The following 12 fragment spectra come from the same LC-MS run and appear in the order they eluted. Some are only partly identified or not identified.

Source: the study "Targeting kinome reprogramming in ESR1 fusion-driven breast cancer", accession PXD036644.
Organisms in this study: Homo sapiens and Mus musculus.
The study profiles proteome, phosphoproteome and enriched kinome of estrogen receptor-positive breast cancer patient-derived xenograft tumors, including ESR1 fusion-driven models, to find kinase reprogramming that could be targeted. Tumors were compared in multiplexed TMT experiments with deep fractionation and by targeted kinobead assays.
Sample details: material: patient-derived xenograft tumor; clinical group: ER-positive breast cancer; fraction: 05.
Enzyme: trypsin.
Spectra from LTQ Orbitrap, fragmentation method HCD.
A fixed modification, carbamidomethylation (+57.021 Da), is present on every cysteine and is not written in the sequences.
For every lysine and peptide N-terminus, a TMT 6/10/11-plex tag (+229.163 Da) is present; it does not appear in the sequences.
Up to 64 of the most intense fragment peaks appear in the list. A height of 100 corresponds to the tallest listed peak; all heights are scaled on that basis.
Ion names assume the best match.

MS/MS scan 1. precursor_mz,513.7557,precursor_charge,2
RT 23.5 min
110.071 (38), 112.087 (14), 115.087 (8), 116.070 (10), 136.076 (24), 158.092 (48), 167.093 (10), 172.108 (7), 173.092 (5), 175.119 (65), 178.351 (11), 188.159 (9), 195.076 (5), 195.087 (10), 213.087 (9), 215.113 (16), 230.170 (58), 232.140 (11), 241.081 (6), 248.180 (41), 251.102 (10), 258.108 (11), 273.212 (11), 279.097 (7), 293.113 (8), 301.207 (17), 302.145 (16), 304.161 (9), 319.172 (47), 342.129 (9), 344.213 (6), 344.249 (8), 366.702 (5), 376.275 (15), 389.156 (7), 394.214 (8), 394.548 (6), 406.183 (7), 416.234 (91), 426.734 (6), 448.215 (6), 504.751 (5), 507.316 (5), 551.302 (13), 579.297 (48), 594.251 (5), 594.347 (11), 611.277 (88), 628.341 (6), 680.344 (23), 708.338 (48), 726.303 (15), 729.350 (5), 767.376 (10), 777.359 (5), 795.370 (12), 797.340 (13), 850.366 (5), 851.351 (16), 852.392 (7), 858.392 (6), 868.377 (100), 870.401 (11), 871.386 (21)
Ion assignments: none
Candidate: unassigned

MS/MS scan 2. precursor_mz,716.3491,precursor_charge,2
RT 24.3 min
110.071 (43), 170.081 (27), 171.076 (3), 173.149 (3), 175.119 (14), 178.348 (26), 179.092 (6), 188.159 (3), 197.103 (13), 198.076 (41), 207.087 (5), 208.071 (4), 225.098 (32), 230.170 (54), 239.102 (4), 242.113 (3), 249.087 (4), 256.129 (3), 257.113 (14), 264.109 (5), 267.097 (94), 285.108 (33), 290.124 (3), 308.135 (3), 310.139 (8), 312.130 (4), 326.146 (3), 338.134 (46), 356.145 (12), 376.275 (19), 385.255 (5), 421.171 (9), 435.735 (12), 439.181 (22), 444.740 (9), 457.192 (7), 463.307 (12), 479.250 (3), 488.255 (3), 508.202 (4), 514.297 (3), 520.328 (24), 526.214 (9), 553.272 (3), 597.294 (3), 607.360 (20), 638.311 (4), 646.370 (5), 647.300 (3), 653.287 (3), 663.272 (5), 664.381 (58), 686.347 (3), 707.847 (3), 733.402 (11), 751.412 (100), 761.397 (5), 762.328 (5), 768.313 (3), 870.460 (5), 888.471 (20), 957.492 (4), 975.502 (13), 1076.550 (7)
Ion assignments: none
Candidate: not identified

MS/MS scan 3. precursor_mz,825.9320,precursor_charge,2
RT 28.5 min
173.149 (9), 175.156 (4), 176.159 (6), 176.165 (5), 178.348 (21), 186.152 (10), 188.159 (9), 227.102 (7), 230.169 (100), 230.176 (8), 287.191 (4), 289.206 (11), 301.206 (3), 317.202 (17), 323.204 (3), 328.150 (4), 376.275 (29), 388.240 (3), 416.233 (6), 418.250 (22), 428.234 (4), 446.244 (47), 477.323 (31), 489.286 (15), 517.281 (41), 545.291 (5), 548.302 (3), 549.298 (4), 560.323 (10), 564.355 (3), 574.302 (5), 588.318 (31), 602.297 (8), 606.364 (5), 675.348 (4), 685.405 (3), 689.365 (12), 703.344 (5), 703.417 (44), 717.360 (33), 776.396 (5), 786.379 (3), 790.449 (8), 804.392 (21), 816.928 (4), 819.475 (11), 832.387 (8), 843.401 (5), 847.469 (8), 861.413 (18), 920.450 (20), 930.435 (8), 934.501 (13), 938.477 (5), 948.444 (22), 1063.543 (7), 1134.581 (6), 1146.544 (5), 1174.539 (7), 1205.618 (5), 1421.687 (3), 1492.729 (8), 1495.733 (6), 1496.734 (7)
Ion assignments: y(1)+ +K at 376.275 | y(2)+ +T at 477.323 | y(3)+ +S at 564.355 | y(6)+ +PGT at 819.475 | b(1)+ +G at 287.191 | b(2)+ +E at 416.233 | b(4)+ +GE at 602.297 | b(5)+ +T at 703.344 | b(6)+ +E at 832.387 | b(10)+ at 1174.539 | a(2)+ at 388.240 | a(4)+ at 574.302 | a(5)+ at 675.348 | a(6)+ at 804.392 | a(10)+ at 1146.544 | precursor-H2O++ at 816.928 | intact tag at 230.169
Candidate: GEGETEPGTSTK
ID confidence: probable

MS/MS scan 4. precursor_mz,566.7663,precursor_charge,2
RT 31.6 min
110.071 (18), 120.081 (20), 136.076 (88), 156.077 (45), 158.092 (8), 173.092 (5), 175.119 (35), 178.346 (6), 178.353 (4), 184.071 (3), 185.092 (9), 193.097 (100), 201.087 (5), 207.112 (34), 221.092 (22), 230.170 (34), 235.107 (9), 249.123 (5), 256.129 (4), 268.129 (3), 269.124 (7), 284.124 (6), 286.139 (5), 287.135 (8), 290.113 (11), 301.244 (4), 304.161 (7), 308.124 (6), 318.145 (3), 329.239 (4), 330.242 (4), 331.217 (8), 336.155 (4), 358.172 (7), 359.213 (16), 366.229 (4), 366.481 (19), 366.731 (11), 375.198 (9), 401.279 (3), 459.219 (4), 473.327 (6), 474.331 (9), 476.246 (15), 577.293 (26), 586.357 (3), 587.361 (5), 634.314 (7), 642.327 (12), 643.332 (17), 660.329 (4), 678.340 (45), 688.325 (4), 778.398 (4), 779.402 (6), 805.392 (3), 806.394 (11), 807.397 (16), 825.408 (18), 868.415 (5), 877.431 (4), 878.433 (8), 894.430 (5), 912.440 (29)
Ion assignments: none
Candidate: no peptide assigned

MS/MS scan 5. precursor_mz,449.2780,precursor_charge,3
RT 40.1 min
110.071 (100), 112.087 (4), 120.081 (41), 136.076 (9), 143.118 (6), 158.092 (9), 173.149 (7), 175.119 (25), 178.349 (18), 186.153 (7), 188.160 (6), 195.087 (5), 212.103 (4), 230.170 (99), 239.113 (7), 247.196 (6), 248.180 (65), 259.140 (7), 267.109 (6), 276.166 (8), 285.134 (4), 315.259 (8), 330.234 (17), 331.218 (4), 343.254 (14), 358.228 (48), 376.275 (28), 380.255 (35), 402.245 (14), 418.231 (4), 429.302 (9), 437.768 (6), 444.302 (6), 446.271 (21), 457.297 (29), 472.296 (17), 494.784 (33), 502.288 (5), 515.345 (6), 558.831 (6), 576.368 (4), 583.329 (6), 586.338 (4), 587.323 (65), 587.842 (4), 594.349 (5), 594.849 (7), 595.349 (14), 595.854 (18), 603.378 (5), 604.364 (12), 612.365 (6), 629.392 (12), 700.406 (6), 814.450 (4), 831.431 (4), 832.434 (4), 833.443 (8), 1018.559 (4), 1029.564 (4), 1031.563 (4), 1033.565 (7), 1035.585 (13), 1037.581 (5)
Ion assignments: y(1)+ +K at 376.275 | y(4)++ +LNR at 380.255 | y(5)++ +D at 437.768 | y(6)++ +E at 502.288 | b(1)+ +L at 343.254 | b(2)+ +E at 472.296 | b(3)+ +D at 587.323 | b(4)+ +L at 700.406 | b(5)+ +N at 814.450 | y(2)-NH3+ at 515.345 | y(3)-NH3+ at 629.392 | a(1)+ at 315.259 | a(2)+ at 444.302 | imm. R-NH3 at 112.087 | intact tag at 230.170
Candidate: LEDLNRK
ID confidence: probable
Close rivals: LEDINRK [outside chance]
The sequence fits with Ile and with Leu.

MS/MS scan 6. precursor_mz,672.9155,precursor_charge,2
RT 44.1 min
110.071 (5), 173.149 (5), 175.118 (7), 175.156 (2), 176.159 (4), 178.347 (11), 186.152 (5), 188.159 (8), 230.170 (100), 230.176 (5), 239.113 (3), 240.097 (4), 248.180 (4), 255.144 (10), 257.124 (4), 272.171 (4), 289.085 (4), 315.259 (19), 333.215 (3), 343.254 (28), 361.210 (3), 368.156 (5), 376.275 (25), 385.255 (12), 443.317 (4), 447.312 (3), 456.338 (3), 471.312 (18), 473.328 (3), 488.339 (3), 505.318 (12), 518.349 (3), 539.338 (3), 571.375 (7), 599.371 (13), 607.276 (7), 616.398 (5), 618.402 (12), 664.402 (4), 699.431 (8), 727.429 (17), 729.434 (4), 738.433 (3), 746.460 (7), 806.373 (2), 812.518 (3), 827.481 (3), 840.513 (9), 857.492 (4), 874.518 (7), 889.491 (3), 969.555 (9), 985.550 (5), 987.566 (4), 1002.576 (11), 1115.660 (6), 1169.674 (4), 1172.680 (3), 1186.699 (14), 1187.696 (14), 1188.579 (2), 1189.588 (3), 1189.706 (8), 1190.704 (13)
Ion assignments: y(1)+ +K at 376.275 | y(2)+ +E at 505.318 | y(3)+ +L at 618.402 | y(4)+ +Q at 746.460 | y(5)+ +Q at 874.518 | y(6)+ +Q at 1002.576 | b(1)+ +L at 343.254 | b(2)+ +Q at 471.312 | b(3)+ +Q at 599.371 | b(4)+ +Q at 727.429 | b(5)+ +L at 840.513 | b(6)+ +E at 969.555 | y(4)-NH3+ at 729.434 | y(5)-NH3+ at 857.492 | y(6)-NH3+ at 985.550 | a(1)+ at 315.259 | a(2)+ at 443.317 | a(3)+ at 571.375 | a(4)+ at 699.431 | a(5)+ at 812.518 | precursor-NH3++ at 664.402 | intact tag at 230.170
Candidate: LQQQLEK
ID confidence: probable

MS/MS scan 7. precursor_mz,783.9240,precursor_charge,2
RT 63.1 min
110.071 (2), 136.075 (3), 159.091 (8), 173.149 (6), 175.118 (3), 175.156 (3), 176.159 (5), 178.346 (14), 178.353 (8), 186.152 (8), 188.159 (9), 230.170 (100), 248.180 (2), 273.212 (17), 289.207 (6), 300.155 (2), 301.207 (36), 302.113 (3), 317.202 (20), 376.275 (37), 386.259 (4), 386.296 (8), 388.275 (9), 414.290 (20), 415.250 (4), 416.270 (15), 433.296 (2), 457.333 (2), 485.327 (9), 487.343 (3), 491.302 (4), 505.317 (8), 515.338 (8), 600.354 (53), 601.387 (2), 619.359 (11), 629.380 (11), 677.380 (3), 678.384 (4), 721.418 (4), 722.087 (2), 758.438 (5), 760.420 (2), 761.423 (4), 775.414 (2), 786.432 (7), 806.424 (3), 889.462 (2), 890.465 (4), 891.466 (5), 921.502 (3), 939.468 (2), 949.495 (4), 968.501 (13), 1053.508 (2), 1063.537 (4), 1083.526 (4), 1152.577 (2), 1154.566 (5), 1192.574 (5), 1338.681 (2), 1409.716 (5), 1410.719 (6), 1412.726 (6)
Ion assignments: none
Candidate: no peptide assigned
Part of the spectrum fits: AIADWYNEK, 2+, precursor 784.43. Ions: y(1)+ at 376.275 | b(2)+ at 414.290 | b(3)+ at 485.327 | y(2)+ at 505.317 | b(4)+ at 600.354 | y(3)+ at 619.359 | b(5)+ at 786.432 | b(6)+ at 949.495 | y(5)+ at 968.501 | b(7)+ at 1063.537 | y(6)+ at 1083.526 | y(7)+ at 1154.566

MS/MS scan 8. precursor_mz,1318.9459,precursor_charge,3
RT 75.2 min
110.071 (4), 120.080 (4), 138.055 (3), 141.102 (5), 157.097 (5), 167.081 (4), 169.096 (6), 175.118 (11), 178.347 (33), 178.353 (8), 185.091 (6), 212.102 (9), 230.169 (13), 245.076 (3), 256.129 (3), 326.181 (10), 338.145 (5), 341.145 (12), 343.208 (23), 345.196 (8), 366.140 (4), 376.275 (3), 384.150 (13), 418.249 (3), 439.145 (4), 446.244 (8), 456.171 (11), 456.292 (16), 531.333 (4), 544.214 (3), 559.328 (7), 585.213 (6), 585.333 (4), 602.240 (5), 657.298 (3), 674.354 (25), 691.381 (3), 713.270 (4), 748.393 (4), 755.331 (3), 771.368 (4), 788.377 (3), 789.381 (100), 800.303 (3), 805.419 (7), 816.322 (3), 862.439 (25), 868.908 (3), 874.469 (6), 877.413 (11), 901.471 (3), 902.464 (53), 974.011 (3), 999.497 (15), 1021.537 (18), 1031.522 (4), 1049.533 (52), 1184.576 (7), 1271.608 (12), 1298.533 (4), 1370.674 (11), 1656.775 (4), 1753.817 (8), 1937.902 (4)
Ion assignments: none
Candidate: not identified
Part of the spectrum fits: DTLDDLFPNEDEQSPAPSPGGGDVSGQHGGYEIPAR, 3+, precursor 1318.60. Ions: y(1)+ at 175.118 | y(3)+ at 343.208 | b(2)+ at 446.244 | y(4)+ at 456.292 | b(3)+ at 559.328 | y(5)+ at 585.333 | b(4)+ at 674.354 | b(5)+ at 789.381 | y(7)+ at 805.419 | y(8)+ at 862.439 | b(6)+ at 902.464 | y(9)+ at 999.497 | b(7)+ at 1049.533 | y(11)+ at 1184.576 | y(12)+ at 1271.608 | y(13)+ at 1370.674 | y(17)+ at 1656.775 | y(18)+ at 1753.817 | y(20)+ at 1937.902

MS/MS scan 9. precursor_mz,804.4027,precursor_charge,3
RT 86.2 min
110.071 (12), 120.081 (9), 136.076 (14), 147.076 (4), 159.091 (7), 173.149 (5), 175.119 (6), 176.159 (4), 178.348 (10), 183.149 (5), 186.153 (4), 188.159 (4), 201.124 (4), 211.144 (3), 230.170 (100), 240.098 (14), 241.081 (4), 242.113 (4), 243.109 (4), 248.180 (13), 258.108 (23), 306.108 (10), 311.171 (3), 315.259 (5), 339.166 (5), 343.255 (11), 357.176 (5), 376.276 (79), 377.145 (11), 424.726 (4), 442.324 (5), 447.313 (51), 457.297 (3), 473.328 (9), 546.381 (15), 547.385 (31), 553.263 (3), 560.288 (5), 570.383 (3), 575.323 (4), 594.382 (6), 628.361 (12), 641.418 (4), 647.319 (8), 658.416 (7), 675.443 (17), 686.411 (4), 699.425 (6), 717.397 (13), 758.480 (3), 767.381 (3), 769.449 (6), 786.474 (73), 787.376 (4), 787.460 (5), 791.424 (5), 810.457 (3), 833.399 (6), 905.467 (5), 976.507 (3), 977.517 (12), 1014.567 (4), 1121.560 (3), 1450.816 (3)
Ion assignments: none
Candidate: unknown

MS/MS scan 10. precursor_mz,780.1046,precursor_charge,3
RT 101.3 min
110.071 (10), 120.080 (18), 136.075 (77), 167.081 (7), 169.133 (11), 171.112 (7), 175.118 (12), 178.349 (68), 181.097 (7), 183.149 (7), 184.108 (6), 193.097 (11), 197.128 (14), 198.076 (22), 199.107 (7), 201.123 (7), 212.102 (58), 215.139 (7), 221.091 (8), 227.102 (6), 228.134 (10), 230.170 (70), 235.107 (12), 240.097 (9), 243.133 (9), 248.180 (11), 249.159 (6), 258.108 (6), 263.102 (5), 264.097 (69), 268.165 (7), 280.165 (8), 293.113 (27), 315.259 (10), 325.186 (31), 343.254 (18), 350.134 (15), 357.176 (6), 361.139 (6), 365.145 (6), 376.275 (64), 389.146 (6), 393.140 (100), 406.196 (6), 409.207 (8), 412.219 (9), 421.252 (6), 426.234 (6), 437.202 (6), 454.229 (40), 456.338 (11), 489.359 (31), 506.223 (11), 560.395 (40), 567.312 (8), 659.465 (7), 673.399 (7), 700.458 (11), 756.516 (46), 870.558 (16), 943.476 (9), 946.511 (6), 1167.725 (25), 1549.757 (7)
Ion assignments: none
Candidate: unassigned

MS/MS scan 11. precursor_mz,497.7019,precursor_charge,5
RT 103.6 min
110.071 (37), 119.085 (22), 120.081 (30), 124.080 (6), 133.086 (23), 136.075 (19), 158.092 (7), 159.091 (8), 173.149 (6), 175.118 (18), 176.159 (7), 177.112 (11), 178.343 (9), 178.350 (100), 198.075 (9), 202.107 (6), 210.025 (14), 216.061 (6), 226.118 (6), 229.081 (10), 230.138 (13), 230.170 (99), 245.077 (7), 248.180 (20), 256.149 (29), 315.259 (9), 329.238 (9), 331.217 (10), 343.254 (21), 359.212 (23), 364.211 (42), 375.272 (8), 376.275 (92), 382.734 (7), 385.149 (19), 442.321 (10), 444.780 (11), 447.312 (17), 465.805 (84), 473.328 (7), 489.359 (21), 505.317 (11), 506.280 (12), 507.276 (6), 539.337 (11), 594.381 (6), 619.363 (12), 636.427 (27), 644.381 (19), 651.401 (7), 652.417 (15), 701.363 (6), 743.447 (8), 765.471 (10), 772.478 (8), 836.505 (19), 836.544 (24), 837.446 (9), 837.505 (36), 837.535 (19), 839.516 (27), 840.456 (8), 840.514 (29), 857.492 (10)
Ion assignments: none
Candidate: none found

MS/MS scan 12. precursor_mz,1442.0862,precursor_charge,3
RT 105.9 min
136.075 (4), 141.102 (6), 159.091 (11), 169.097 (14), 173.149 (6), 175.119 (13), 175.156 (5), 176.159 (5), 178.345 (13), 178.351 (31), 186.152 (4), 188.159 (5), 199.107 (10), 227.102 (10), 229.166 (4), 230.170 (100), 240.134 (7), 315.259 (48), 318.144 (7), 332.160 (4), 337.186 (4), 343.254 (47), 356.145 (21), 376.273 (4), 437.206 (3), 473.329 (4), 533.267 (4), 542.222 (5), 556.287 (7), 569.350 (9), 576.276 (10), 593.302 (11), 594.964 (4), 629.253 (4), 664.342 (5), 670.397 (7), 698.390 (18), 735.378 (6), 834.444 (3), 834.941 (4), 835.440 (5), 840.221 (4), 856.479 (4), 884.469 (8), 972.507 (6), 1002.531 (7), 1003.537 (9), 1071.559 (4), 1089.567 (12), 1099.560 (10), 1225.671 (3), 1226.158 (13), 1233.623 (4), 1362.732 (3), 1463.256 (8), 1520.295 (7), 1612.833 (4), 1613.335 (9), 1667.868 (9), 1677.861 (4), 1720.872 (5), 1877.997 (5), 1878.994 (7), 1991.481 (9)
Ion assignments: none
Candidate: unassigned